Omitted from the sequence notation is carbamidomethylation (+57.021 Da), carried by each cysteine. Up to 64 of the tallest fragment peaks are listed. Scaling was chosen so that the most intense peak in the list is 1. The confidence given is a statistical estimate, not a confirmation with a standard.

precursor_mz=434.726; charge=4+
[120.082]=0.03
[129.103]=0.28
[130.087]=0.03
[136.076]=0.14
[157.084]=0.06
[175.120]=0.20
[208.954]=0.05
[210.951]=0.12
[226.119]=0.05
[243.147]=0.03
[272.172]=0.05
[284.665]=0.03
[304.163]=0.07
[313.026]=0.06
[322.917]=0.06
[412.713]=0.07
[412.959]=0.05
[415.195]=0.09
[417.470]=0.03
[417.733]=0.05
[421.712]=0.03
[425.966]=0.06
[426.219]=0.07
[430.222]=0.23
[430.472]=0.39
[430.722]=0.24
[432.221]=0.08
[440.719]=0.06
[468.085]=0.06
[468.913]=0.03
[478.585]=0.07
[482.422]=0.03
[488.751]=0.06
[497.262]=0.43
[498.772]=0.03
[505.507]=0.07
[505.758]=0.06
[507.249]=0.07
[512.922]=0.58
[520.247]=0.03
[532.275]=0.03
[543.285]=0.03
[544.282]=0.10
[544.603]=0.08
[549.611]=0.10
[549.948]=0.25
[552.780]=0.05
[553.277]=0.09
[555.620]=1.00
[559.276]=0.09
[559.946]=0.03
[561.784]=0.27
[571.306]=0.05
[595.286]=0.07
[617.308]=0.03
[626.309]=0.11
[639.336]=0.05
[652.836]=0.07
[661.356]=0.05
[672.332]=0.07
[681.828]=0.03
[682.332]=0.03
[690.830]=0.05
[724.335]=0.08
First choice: AKREEELREYQER
Probability correct: 0.99
PTMs: none; Calculated mass: 1734.8649 Da; Matched intensity: 63%; From protein: Eukaryotic translation initiation factor 3 subunit A (EIF3A, Q14152); Location: 835-847; Organism: Homo sapiens; Precursor neutral mass: 1734.875 Da; Order not fixed by the main ion series: none
Matched peaks: 136.076 imm. Y, 175.120 y1, 243.147 b4²⁺, 304.163 y2, 415.195 y3-NH3, 430.222 precursor-H2O⁴⁺, 430.472 precursor-NH3⁴⁺, 430.722 precursor-NH3⁴⁺+i, 432.221 y3, 440.719 y6²⁺, 488.751 y7-NH3²⁺, 497.262 y7²⁺, 512.922 y11³⁺, 552.780 y8-H2O²⁺, 555.620 y12³⁺, 561.784 y8²⁺, 571.306 b9²⁺, 595.286 y4, 626.309 y9²⁺, 652.836 b10²⁺, 681.828 y10-H2O²⁺, 682.332 y10-H2O²⁺+i, 690.830 y10²⁺, 724.335 y5

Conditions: The biological source of the sample is Homo sapiens. The digestion used trypsin. Fragmentation used: HCD.